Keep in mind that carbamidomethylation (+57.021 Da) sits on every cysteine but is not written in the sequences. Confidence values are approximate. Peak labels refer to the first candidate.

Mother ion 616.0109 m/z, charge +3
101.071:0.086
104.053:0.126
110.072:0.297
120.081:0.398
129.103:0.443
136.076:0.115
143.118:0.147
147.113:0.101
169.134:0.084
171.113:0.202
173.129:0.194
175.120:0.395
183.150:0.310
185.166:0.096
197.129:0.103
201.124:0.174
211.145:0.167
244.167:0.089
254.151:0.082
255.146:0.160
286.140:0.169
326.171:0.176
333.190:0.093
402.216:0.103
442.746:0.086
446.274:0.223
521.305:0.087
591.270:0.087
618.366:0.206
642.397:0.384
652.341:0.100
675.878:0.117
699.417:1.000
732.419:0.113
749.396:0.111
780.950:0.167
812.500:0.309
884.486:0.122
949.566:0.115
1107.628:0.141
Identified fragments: 175.120: y1, 333.190: y3, 446.274: y4, 642.397: y6, 699.417: y7, 812.500: y8, 949.566: y9, 1107.628: y11, 618.366: y12++, 675.878: y13++, 732.419: y14++, 780.950: y15++, 171.113: b2, 286.140: b3, 143.118: a2, 169.134: internal-PV-CO, 173.129: internal-IS-CO, 183.150: internal-PL-CO, 197.129: internal-PV, 201.124: internal-IS, 211.145: internal-PL, 254.151: internal-GPV, 326.171: internal-DPL, 110.072: imm. H
Best hit: LGDPLDKGTHLGPVISAR
Est. probability: 0.99
PTMs: none
Theoretical neutral mass: 1845.0108 Da
Share of listed intensity explained: 70%
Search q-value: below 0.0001
From protein: aldehyde dehydrogenase (NAD(+)) (NCU08669, Q7S8W6)
Protein positions: 296-313
Protein's organism: Neurospora crassa
Measured neutral mass: 1845.011 Da

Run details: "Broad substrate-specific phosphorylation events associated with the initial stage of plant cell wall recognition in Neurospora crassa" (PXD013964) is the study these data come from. Source species: Neurospora crassa. Sample details: strain: FGSC 2489; genotype: wild type; medium: Vogel's salts, pre-grown on 2% sucrose; treatment: D-xylose; dose: 2 mM; time: 2 minute. The protein sample was treated with trypsin for digestion. MS/MS acquired on Q Exactive.